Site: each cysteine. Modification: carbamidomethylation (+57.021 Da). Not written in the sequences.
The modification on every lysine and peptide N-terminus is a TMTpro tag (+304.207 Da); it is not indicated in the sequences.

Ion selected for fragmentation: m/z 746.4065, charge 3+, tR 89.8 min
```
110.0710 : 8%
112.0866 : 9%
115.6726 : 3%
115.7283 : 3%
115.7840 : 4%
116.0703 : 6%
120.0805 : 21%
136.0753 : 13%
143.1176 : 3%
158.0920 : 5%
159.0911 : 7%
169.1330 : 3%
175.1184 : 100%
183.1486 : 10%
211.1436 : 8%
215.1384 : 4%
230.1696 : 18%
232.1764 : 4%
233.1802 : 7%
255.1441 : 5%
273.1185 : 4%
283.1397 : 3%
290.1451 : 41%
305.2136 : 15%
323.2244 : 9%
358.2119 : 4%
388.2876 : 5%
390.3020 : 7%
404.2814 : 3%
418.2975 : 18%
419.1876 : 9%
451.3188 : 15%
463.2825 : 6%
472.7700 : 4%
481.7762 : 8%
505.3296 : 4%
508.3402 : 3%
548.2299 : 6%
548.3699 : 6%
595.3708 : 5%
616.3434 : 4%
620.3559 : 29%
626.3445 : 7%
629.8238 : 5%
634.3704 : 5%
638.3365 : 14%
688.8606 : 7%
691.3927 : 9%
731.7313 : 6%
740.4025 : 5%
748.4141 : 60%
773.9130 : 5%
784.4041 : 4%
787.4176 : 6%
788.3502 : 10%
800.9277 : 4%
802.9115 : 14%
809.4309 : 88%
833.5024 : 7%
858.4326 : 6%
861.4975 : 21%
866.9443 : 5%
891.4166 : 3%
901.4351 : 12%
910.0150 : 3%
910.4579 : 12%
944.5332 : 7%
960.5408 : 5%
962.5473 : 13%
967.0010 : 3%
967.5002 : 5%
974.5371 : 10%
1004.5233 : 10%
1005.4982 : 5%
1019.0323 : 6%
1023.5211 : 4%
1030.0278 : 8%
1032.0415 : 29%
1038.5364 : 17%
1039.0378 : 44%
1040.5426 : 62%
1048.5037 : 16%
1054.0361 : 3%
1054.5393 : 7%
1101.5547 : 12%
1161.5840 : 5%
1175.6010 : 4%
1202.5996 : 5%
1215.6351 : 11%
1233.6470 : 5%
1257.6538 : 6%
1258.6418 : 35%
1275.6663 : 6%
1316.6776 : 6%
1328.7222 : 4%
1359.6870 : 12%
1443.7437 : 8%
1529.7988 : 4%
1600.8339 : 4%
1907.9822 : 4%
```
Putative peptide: LSDAGITPLFLTRQ[Deamidated]EDR (99%)
PTMs: deamidation on Q14 | Calculated monoisotopic mass: 2236.2024 Da | Precursor error: -2.1 ppm | Explained intensity: 62% | Cleavages seen: 11 of 16 | Protein: Collagen alpha-3(VI) chain (COL6A3, P12111) | Residues: 2533-2549 | Organism: Homo sapiens | Neutral mass: 2236.198 Da | Stretches of unproven order: P8-R13
Annotated peaks:
Imm-R-NH3 112.0866
Imm-F 120.0805
y1-NH3 158.0920
y1 175.1184
internal-PL-CO 183.1486
internal-PL 211.1436
internal-IT 215.1384
y2-NH3 273.1185
y2 290.1451
cleaved tag 305.2136
internal-PLF 358.2119
a1 390.3020
b1 418.2975
y3 419.1876
b2 505.3296
y4 548.2299
b3 620.3559
y10-NH3 2+ 629.8238
y10 2+ 638.3365
y11 2+ 688.8606
b4 691.3927
p-H2O 3+ 740.4025
b5 748.4141
y13 2+ 773.9130
y6-NH3 788.3502
y14 2+ 809.4309
a6 833.5024
y15-NH3 2+ 858.4326
b6 861.4975
y15 2+ 866.9443
y7-NH3 901.4351
b14 2+ 910.0150
y16 2+ 910.4579
b7-H2O 944.5332
b7 962.5473
b15 2+ 974.5371
b16 2+ 1032.0415
y8-NH3 1048.5037
y9-NH3 1161.5840
y10-H2O 1257.6538
y10-NH3 1258.6418
y10 1275.6663
y11-NH3 1359.6870
y13-NH3 1529.7988
y14-NH3 1600.8339

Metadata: The sample under study is from Homo sapiens. Digestion protease: trypsin. The measurements used Orbitrap Exploris 480 as the mass spectrometer and HCD for fragmentation.